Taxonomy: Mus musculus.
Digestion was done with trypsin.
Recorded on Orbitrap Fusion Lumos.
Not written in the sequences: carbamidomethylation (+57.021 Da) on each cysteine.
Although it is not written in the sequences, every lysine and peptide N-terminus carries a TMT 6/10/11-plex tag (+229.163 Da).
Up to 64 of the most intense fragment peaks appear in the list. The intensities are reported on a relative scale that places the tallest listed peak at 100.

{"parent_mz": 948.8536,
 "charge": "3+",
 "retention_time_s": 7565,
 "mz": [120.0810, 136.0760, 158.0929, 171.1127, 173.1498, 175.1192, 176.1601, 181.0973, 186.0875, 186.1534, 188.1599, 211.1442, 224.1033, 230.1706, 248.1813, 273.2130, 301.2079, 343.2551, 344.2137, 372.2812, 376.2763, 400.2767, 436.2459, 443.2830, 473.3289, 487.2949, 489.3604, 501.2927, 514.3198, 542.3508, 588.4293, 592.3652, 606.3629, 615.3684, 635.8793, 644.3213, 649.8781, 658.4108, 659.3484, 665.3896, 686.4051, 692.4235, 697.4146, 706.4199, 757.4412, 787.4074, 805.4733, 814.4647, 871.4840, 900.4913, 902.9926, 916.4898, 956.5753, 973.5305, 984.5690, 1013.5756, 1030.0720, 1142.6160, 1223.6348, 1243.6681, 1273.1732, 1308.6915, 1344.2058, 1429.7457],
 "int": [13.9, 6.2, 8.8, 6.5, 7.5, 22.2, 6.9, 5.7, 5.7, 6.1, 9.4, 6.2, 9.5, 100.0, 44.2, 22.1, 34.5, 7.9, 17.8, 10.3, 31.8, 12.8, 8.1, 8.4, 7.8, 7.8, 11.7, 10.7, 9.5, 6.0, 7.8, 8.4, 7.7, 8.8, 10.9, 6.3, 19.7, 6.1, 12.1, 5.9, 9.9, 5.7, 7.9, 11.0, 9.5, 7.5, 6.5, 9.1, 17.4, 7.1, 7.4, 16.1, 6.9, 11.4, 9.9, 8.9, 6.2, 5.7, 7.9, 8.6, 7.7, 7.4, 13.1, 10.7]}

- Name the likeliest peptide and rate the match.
  AVNTAQGLFQRWTELLQGPSAATR
ID confidence: confident, 99%

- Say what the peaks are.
  Imm-F at 120.0810 | y1-NH3 at 158.0929 | y1 at 175.1192 | intact tag at 230.1706 | a1 at 273.2130 | b1 at 301.2079 | a2 at 372.2812 | b2 at 400.2767 | b3 at 514.3198 | b4 at 615.3684 | a5 at 658.4108 | y7 at 659.3484 | b5 at 686.4051 | y8 at 787.4074 | b6 at 814.4647 | b7 at 871.4840 | y9 at 900.4913 | b14²⁺ at 916.4898 | a8 at 956.5753 | b8 at 984.5690 | y10 at 1013.5756 | y11 at 1142.6160 | y12 at 1243.6681 | y13 at 1429.7457

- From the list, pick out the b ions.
  b1, b2, b3, b4, b5, b6, b7, b8 and b14.

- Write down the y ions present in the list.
  y1, y7, y8, y9, y10, y11, y12 and y13.

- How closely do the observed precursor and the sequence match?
  Calculation gives m/z 948.8488, hence an error of +5.1 ppm.